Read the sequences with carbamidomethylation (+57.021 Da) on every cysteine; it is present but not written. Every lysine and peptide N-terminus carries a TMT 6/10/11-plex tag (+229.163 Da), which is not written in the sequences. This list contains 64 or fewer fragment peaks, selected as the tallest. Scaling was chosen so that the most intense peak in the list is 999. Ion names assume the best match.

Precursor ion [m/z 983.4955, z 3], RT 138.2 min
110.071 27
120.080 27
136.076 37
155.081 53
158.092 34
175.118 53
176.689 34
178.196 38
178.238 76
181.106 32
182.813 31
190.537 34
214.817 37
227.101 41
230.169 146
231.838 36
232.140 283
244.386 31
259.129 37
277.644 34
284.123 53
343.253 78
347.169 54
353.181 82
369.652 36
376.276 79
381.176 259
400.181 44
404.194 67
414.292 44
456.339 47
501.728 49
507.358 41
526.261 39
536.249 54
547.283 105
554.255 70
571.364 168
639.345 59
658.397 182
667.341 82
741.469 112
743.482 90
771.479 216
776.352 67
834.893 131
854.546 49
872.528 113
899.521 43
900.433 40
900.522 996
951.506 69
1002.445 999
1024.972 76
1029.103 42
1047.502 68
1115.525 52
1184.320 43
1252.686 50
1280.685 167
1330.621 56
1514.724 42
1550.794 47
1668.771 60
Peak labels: [(175.118, "y1 +R"), (232.140, "y2 +G"), (347.169, "y3 +D"), (547.283, "y5 +TV"), (776.352, "y7 +ND"), (1002.445, "y9 +PE"), (501.728, "y9^2"), (1115.525, "y10 +I"), (1330.621, "y12 +TN"), (1668.771, "y16"), (834.893, "y16^2"), (1024.972, "y20^2"), (343.253, "b1 +L"), (456.339, "b2 +L"), (571.364, "b3 +D"), (658.397, "b4 +S"), (771.479, "b5 +L"), (900.522, "b6 +E"), (1280.685, "b10"), (158.092, "y1-17"), (743.482, "a5"), (872.528, "a6"), (155.081, "int PG"), (227.101, "int EP"), (284.123, "int PGE"), (381.176, "int EPPG"), (400.181, "int PSTN"), (554.255, "int PGPSTN"), (230.169, "cleaved tag")]
Suggested sequence: LLDSLEPPGEPGPSTNIPENDTVDGR (99%)
Chemical formula: C123[13C]4H203N32[15N]O47 | Error: +1.1 ppm | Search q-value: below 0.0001 | Precursor neutral mass: 2947.465 Da

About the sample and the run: Taxonomy: Felis catus. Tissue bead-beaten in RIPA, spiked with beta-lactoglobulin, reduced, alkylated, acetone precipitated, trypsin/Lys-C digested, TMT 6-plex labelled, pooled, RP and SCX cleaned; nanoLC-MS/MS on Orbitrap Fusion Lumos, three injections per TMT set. The sample: material: kidney cortex. The proteins were cleaved with trypsin. The data come from Orbitrap Fusion Lumos.